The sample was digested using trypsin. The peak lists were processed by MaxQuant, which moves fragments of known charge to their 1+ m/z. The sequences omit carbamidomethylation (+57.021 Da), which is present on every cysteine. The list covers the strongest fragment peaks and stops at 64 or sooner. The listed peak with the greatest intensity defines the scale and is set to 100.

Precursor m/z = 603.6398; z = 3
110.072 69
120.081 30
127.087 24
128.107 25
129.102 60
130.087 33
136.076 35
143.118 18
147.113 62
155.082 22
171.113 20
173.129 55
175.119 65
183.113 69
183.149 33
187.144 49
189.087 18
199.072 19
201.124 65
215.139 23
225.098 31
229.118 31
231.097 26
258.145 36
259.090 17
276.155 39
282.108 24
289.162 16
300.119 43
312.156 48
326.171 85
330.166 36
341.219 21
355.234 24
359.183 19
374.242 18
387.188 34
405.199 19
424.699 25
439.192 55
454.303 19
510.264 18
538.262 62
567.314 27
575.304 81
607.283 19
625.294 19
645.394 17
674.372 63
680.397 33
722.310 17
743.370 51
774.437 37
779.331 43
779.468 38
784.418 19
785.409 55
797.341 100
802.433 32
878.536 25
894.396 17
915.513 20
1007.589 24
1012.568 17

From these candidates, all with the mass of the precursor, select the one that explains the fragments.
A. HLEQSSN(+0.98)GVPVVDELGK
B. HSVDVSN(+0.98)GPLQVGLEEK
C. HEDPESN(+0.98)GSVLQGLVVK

Answer B: HSVDVSN(+0.98)GPLQVGLEEK.

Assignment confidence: 0.98
Assignments:
mz,ion
110.072,Imm-H
127.087,internal GP-28
129.102,y1-18
130.087,y1-17
143.118,internal GL-28
147.113,y1
155.082,internal GP
171.113,internal GL
225.098,b2
231.097,internal EE-28
258.145,y2-18
259.090,internal EE
276.155,y2
341.219,internal LQV
387.188,y3-18
405.199,y3
439.192,b4
510.264,a5
538.262,b5
575.304,y5
607.283,b6-18
625.294,b6
674.372,y6
722.310,b7-18
743.370,y14^2+
779.331,b8-18
784.418,y7-18
785.409,y7-17
797.341,b8
802.433,y7
894.396,b9
915.513,y8
1012.568,y9